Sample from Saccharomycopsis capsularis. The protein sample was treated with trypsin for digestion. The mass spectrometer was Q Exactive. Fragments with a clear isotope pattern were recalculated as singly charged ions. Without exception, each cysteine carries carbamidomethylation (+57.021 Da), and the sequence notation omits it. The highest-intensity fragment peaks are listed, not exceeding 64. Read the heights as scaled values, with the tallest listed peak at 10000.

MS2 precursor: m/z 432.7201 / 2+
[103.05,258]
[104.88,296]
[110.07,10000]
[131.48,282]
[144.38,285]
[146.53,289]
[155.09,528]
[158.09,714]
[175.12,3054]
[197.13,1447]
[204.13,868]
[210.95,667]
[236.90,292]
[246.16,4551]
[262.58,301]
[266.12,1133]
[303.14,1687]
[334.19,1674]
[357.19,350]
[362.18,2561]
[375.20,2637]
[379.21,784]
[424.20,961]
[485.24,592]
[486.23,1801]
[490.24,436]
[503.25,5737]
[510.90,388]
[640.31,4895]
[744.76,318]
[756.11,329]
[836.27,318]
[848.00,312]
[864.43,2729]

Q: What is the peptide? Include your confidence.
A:
* (-17.03)-QIHQEAR: almost certain

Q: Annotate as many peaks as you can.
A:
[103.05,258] unassigned
[104.88,296] unassigned
[110.07,10000] imm H
[131.48,282] unassigned
[144.38,285] unassigned
[146.53,289] unassigned
[155.09,528] unassigned
[158.09,714] y(1)-NH3
[175.12,3054] y(1)
[197.13,1447] a(2)
[204.13,868] unassigned
[210.95,667] unassigned
[236.90,292] unassigned
[246.16,4551] y(2)
[262.58,301] unassigned
[266.12,1133] internal HQ
[303.14,1687] unassigned
[334.19,1674] a(3)
[357.19,350] y(3)-H2O
[362.18,2561] b(3)
[375.20,2637] y(3)
[379.21,784] internal IHQ
[424.20,961] parent-NH3++
[485.24,592] y(4)-H2O
[486.23,1801] y(4)-NH3
[490.24,436] b(4)
[503.25,5737] y(4)
[510.90,388] unassigned
[640.31,4895] y(5)
[744.76,318] unassigned
[756.11,329] unassigned
[836.27,318] unassigned
[848.00,312] unassigned
[864.43,2729] parent